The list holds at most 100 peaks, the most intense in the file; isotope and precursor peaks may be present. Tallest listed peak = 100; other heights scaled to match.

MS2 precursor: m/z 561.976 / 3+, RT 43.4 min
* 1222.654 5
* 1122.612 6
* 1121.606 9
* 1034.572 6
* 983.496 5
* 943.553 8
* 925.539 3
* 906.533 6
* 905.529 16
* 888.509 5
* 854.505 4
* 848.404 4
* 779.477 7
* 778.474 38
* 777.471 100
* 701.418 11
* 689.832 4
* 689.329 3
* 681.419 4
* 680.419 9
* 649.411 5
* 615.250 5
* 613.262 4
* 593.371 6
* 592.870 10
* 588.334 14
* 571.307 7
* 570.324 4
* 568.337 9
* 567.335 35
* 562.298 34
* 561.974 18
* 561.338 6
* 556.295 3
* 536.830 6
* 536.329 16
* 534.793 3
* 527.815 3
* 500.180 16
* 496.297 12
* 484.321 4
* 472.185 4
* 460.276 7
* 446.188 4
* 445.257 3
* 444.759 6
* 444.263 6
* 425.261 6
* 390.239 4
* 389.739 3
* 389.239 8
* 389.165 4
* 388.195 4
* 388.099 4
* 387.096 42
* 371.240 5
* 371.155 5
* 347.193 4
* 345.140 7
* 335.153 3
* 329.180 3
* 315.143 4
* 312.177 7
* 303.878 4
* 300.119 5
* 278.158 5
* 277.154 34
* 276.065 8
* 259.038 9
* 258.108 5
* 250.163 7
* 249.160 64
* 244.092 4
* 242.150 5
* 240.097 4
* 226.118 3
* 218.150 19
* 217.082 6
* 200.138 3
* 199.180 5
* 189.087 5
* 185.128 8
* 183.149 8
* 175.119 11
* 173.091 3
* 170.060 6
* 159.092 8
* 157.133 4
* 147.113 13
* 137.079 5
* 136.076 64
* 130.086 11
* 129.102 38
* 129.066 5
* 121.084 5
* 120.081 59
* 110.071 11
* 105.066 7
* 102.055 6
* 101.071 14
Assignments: y1+ +K at 147.113, y2+ +A at 218.150, y3+ +E at 347.193, y4+ +L at 460.276, y5+ +Q at 588.334, y6+ +I at 701.418, y8+ +NK at 943.553, y9++ +K at 536.329, y10++ +I at 592.870, y11++ +L at 649.411, b2+ +C[Pyro-carbamidomethyl]D at 259.038, b3+ +Q at 387.096, b4+ +L at 500.180, b5+ +I at 613.262, b8+ +KNK at 983.496, y1-H2O+ at 129.102, y1-NH3+ at 130.086, y2-H2O+ at 200.138, y3-H2O+ at 329.180, y5-H2O+ at 570.324, y5-NH3+ at 571.307, y8-H2O+ at 925.539, y9-NH3++ at 527.815, a4+ at 472.185, parent-NH3+++ at 556.295, parent+++ at 561.974, int(KNK) at 371.240, int(IKNK) at 484.321, Imm-Q at 101.071, Imm-E at 102.055, b3+ M+1 at 388.099, y9++ M+1 at 536.830, y10++ M+1 at 593.371
Best match: C[Pyro-carbamidomethyl]DQLIKNKIQLEAK, probability 0.75; or anything else, probability 0.25

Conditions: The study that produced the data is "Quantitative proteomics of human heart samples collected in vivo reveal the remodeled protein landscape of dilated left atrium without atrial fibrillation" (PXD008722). Taxon: Homo sapiens. Conditions of this sample: material: right atrium biopsy; clinical group: mitral valve regurgitation; fraction: 4. Digestion protease: trypsin. Acquisition: HCD on Q Exactive.